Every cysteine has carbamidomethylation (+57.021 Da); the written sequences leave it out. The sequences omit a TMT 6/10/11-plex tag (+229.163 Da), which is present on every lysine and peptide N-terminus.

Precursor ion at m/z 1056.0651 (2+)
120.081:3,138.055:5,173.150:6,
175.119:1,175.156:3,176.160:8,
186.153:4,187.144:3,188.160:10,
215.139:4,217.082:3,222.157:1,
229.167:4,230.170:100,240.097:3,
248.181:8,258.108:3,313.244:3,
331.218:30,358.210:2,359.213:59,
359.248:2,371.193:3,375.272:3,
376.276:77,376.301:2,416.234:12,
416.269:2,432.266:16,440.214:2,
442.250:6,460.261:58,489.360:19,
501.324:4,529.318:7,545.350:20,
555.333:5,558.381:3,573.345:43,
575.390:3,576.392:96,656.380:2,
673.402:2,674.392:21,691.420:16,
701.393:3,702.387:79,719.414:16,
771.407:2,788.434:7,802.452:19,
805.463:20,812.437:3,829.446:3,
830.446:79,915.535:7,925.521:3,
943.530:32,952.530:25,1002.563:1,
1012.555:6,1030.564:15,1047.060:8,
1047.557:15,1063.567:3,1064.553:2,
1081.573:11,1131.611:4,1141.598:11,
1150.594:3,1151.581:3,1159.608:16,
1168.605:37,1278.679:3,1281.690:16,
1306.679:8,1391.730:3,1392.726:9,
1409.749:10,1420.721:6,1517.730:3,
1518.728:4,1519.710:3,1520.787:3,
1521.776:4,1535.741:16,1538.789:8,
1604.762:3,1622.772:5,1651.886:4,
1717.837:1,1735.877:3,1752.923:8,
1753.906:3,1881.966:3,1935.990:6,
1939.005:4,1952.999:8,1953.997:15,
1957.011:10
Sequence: ETLEQLSEFNDSLK
Conf.: near certain
Other candidates: none
Mods: only the fixed ones | Molecular formula: C87[13C]8H153N19[15N]2O32 | Explained intensity: 87% | Bonds covered: 13 of 13 | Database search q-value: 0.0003 | Source protein: Protein LZIC (LZIC, Q8WZA0) | Taxon: Homo sapiens | Neutral mass: 2110.116 Da
Peak identities:
y1: 376.276
y2: 489.360
y3: 576.392
y4: 691.420
y5: 805.463
y6: 952.530
y7: 1081.573
y8: 1168.605
y9: 1281.690
y10: 1409.749
y11: 1538.789
y12: 1651.886
y13: 1752.923
b1: 359.213
b2: 460.261
b3: 573.345
b4: 702.387
b5: 830.446
b6: 943.530
b7: 1030.564
b8: 1159.608
b9: 1306.679
b10: 1420.721
b11: 1535.741
b12: 1622.772
y1-NH3: 359.248
y3-H2O: 558.381
y4-H2O: 673.402
y4-NH3: 674.392
y5-NH3: 788.434
y7-H2O: 1063.567
y7-NH3: 1064.553
y8-H2O: 1150.594
y8-NH3: 1151.581
y10-H2O: 1391.730
y10-NH3: 1392.726
y11-H2O: 1520.787
y11-NH3: 1521.776
b2-H2O: 442.250
b3-H2O: 555.333
b5-H2O: 812.437
b6-H2O: 925.521
b7-H2O: 1012.555
b8-H2O: 1141.598
b11-H2O: 1517.730
b11-NH3: 1518.728
b12-H2O: 1604.762
b13-H2O: 1717.837
a1: 331.218
a2: 432.266
a3: 545.350
a5: 802.452
a6: 915.535
a7: 1002.563
a8: 1131.611
a9: 1278.679
p-H2O^2: 1047.060
p-NH3^2: 1047.557
TL-CO internal: 187.144
TL internal: 215.139
SE internal: 217.082
EQ-H2O internal: 240.097
EQ internal: 258.108
LEQ internal: 371.193
F immonium: 120.081
tag ion: 230.170

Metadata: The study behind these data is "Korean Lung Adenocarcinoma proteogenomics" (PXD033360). Sampled organism(s): Homo sapiens. Sample details: material: lung tissue; clinical group: never-smoker lung adenocarcinoma without EGFR or ALK alteration; extract: tryptic peptides, high-pH reversed-phase fraction, global proteome; fraction: 6. Proteolytic enzyme: trypsin. For these measurements the instrument was Q Exactive and fragmentation was done by HCD.